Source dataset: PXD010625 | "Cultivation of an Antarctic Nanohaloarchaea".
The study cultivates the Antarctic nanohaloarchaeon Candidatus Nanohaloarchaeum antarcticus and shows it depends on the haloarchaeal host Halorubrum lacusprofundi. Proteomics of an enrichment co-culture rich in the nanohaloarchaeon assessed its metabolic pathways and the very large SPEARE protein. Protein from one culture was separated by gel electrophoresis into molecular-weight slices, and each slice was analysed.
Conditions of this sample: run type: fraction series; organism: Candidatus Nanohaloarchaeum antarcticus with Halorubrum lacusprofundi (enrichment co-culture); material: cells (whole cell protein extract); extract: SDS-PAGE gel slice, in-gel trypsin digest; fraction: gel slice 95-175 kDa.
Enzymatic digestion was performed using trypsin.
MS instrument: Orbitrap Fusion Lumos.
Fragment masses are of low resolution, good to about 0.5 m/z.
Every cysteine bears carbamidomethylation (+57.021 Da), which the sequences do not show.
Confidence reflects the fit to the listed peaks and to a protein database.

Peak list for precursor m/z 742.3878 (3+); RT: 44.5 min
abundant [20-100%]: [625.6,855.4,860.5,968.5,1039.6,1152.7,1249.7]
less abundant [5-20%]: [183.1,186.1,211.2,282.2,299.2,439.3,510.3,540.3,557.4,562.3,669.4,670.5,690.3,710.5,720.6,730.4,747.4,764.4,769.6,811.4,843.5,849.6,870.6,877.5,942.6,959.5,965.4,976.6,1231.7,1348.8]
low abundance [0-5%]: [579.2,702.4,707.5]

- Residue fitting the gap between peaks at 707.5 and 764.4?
  The step is 56.9; glycine (G) has residue mass 57.0 and matches it.

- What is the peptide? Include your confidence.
  ANLFNFGIVPLAIDAETYEK (prob. 0.99)

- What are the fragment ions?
  186.1 = b2 | 282.2 = b3-17 | 299.2 = b3 | 439.3 = y3 | 540.3 = y4 | 625.6 = y11(2+) | 669.4 = y5 | 690.3 = b6-17 | 707.5 = b6 | 747.4 = b7-17 | 764.4 = b7 | 843.5 = b16(2+) | 849.6 = a8 | 855.4 = y7 | 860.5 = b8-17 | 877.5 = b8 | 959.5 = b9-17 | 968.5 = y8 | 976.6 = b9 | 1039.6 = y9 | 1152.7 = y10 | 1231.7 = y11-18 | 1249.7 = y11 | 1348.8 = y12

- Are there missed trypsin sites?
  Zero missed sites.

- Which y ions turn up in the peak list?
  y3, y4, y5, y7, y8, y9, y10, y11 and y12.